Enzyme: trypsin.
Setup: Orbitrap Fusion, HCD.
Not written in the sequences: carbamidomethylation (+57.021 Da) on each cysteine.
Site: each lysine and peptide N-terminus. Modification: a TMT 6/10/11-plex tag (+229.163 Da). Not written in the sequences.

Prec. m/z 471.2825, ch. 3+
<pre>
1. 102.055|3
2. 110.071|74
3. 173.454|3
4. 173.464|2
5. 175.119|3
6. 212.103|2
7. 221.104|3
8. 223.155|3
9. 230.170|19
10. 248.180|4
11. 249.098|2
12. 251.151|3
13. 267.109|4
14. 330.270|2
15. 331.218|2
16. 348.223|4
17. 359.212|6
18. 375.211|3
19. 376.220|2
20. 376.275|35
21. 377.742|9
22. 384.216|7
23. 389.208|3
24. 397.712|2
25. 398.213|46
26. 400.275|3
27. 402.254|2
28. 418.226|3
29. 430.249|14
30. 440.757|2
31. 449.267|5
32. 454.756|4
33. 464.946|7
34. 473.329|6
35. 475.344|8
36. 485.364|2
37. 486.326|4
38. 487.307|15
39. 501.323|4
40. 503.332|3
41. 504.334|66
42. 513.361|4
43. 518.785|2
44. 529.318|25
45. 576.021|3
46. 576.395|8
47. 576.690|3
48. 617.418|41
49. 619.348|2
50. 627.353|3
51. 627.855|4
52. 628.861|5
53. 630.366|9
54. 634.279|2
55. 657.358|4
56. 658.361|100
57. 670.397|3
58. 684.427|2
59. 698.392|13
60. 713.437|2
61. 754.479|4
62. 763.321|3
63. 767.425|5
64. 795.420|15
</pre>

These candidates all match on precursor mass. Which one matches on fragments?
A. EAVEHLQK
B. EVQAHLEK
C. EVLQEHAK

Choice A, EAVEHLQK. Matched b and y ion counts: 13 for A, 3 for B and 3 for C.

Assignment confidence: 99%
Annotated peaks: imm(E) = 102.055, imm(H) = 110.071, int. HL-CO = 223.155, intact tag = 230.170, int. EH-H2O = 249.098, int. HL = 251.151, int. EH = 267.109, a1 = 331.218, b1 = 359.212, y1 = 376.275, y4(2+) = 377.742, b5-H2O(2+) = 389.208, b5(2+) = 398.213, a2 = 402.254, b2 = 430.249, b6(2+) = 454.756, y2-H2O = 486.326, y2-NH3 = 487.307, a3 = 501.323, y2 = 504.334, b7(2+) = 518.785, b3 = 529.318, y3 = 617.418, a4 = 630.366, b4 = 658.361, y4 = 754.479, a5 = 767.425, b5 = 795.420